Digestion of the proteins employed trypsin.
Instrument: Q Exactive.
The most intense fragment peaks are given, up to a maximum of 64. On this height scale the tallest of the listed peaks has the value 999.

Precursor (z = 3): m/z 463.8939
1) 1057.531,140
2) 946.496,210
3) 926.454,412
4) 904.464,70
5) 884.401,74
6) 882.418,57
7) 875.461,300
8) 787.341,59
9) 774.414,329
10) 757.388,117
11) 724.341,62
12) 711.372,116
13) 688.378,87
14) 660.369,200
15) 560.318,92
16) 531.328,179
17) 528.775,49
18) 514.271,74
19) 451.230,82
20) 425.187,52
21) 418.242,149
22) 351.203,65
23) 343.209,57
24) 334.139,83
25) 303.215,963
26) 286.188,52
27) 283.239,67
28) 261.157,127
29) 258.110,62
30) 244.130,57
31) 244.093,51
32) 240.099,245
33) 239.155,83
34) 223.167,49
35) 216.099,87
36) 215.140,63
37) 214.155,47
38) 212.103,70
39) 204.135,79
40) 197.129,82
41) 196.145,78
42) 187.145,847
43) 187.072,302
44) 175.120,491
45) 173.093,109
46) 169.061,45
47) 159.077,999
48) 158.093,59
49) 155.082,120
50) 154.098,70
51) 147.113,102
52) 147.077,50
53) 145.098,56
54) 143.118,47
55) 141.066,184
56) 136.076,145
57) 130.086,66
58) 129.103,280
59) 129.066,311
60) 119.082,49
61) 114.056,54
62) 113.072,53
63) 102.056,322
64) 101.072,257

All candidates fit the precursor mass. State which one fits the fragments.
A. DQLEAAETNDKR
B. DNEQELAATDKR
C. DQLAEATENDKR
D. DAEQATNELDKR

Answer: D

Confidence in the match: 0.99
Annotated peaks: 101.072 -> Q immonium | 102.056 -> E immonium | 145.098 -> internal AT-CO | 155.082 -> internal AT-H2O | 158.093 -> y_1-NH3 | 159.077 -> a_2 | 169.061 -> b_2-H2O | 173.093 -> internal AT | 175.120 -> y_1 | 187.072 -> b_2 | 216.099 -> internal TN | 240.099 -> internal EQ-H2O | 244.093 -> internal NE | 244.130 -> internal DK | 258.110 -> internal EQ | 286.188 -> y_2-NH3 | 303.215 -> y_2 | 418.242 -> y_3 | 528.775 -> y_9-H2O^2 | 531.328 -> y_4 | 660.369 -> y_5 | 757.388 -> y_6-NH3 | 774.414 -> y_6 | 875.461 -> y_7 | 946.496 -> y_8 | 1057.531 -> y_9-NH3